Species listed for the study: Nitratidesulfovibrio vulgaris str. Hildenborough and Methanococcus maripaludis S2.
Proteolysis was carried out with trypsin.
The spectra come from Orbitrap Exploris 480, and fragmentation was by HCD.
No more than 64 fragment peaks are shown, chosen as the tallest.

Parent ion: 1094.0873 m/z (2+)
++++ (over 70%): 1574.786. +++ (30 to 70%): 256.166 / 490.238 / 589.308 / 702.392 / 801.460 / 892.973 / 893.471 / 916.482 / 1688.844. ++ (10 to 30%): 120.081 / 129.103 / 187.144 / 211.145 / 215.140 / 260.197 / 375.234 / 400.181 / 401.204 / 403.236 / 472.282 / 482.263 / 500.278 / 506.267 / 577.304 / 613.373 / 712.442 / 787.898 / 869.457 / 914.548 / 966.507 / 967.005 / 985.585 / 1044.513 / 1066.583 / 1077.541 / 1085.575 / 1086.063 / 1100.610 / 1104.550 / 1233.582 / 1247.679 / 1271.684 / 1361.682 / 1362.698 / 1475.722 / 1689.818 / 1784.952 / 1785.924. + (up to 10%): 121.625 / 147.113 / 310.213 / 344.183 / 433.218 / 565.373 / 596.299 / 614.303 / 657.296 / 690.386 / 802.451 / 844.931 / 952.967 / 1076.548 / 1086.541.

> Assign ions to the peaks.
{"y1 +K": 147.11, "y2 +L": 260.20, "y4 +MD": 506.27, "y5 +A": 577.30, "y6 +I": 690.39, "y8 +PE": 916.48, "y10 +GM": 1104.55, "y11 +E": 1233.58, "y12 +K": 1361.68, "y13 +N": 1475.72, "y14 +V": 1574.79, "y14++": 787.90, "y16 +PL": 1784.95, "y16++": 892.97, "y17++ +F": 966.51, "b3 +VGV": 256.17, "b4 +F": 403.24, "b5 +P": 500.28, "b6 +L": 613.37, "b7 +V": 712.44, "b12": 1271.68, "y10-H2O": 1086.54, "b10-NH3": 1066.58, "a2": 129.10, "p-NH3++": 1085.58, "internal-PL": 211.15, "internal-PLV": 310.21, "internal-PEIAMD": 657.30, "imm. F": 120.08, "y16++ isotope": 893.47, "y17++ isotope": 967.01}

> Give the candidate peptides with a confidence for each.
VGVFPLVNKEGMPEIAMDLK
Probability correct: 0.99

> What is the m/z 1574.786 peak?
It is y14 at m/z 1574.786: the last 14 residues (VNKEGMPEIAMDLK), charge 1+.